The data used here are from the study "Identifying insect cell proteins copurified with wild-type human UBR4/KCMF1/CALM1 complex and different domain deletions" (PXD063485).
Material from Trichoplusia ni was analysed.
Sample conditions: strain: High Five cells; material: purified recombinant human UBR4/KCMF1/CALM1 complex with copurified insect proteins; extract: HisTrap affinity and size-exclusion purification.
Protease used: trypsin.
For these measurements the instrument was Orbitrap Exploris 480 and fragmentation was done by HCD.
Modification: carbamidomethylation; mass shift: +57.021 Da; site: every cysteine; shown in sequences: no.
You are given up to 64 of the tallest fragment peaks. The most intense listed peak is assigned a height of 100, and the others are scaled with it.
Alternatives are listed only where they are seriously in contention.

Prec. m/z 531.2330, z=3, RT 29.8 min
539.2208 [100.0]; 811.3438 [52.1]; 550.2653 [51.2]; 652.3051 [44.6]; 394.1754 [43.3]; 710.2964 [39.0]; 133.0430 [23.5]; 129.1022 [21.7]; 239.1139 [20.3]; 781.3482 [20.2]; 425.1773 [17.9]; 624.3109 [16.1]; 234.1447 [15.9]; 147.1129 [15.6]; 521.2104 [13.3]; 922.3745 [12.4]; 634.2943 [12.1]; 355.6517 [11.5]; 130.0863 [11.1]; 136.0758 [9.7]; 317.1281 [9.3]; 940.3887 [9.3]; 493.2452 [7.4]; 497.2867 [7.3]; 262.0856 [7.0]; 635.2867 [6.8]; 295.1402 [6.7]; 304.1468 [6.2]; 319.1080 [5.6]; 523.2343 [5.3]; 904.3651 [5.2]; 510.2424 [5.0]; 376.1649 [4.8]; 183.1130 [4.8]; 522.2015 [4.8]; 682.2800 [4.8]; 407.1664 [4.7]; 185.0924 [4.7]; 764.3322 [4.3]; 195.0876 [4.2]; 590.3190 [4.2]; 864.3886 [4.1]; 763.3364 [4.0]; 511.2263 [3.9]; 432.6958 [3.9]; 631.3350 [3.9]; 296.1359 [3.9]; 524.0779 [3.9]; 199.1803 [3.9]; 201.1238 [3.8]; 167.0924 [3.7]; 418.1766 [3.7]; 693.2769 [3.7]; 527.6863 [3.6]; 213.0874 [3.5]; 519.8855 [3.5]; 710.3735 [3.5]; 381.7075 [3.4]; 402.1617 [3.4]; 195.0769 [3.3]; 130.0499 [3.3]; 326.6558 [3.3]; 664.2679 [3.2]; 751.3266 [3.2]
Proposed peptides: {"HTGENLETCGVCSK": 0.99}
Modified residues: only the fixed ones
Chemical formula: C62H102N20O25S2
Calculated mass: 1590.6766 Da
Precursor error: +0.3 ppm
Protein: Zinc finger protein Xfin-like (LOC113502147, A0A7E5WG01)
Location: 1600-1613
Organism: Trichoplusia ni
Order taken from the database: H1-T2
Annotated peaks:
- y1-H2O, 129.1022
- y1-NH3, 130.0863
- imm. C(cam), 133.0430
- y1, 147.1129
- y2, 234.1447
- b2, 239.1139
- internal TC, 262.0856
- b3, 296.1359
- internal CGV, 317.1281
- internal TCG, 319.1080
- b6 2+, 326.6558
- y6 2+, 355.6517
- y3-H2O, 376.1649
- y3, 394.1754
- internal TGEN, 402.1617
- b4-H2O, 407.1664
- internal TCGV, 418.1766
- b4, 425.1773
- b8-H2O 2+, 432.6958
- y4, 493.2452
- a5, 511.2263
- b5-H2O, 521.2104
- b5, 539.2208
- y5, 550.2653
- a6, 624.3109
- b6-H2O, 634.2943
- b6, 652.3051
- y6, 710.2964
- b7-H2O, 763.3364
- b7, 781.3482
- y7, 811.3438
- b8-H2O, 864.3886
- y8-H2O, 922.3745
- y8, 940.3887